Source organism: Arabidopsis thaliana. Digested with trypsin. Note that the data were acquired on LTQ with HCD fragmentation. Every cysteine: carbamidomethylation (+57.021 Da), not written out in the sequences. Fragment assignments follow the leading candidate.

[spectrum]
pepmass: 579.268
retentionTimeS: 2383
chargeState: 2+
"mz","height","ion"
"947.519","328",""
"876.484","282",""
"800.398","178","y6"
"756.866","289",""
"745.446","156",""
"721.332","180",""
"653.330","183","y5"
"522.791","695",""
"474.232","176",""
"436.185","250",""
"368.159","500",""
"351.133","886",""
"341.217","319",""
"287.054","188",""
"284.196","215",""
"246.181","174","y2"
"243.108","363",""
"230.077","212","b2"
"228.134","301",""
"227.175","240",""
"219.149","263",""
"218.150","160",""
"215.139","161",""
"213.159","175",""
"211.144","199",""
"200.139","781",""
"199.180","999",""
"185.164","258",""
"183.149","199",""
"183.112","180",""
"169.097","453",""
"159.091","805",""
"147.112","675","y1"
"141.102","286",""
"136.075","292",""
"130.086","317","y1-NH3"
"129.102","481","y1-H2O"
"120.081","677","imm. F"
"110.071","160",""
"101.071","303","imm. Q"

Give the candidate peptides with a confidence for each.
DNQFEMFVK, probability 99%